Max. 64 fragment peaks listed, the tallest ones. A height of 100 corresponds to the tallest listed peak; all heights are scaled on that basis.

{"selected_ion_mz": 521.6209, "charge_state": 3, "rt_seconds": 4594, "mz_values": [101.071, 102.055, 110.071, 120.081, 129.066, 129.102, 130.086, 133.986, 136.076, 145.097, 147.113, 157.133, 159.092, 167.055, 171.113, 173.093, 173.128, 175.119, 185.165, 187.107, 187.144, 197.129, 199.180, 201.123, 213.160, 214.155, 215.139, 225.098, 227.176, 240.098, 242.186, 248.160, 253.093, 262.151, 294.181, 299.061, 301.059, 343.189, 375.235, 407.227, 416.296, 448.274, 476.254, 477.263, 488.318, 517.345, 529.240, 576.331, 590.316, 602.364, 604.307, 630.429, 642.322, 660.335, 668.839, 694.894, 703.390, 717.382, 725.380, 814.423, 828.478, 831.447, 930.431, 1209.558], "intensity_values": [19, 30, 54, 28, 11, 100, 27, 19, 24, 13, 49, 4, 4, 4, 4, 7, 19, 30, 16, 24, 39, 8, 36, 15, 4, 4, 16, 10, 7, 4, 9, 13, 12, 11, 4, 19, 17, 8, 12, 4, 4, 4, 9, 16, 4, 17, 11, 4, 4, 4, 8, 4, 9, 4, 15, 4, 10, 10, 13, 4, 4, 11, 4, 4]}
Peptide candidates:
1) LLKLEM(ox)ENQSLTK: firm
PTMs: oxidation on M6 | Elemental formula: C67H119N17O23S | Monoisotopic mass: 1561.8385 Da | Share of listed intensity explained: 35% | Bonds covered: 6 of 12 | Source protein: Girdin (CCDC88A, Q3V6T2) | Species: Homo sapiens | Measured neutral mass: 1561.841 Da
Interpreted peaks: [(147.113, "y1"), (248.160, "y2"), (448.274, "y4"), (576.331, "y5"), (668.839, "y11++"), (725.380, "y12++"), (227.176, "b2"), (129.102, "y1-H2O"), (130.086, "y1-NH3"), (199.180, "a2"), (101.071, "Imm-Q"), (102.055, "Imm-E")]
Probably co-isolated: TAKELEEEITLRK, 3+, precursor 520.63. Ions: b2 173.093, y3 416.296, y4 517.345, y5 630.429, b8 930.431

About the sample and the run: Sampled organism(s): Homo sapiens. Recorded for this sample: strain: primary erythroid progenitor (CFU-E) cells; material: whole cell lysate; clinical group: healthy donor; treatment: unstimulated, growth factor deprived; method: label-free LC-MS/MS, Q Exactive. The protease used was trypsin. Peptides were fragmented with HCD.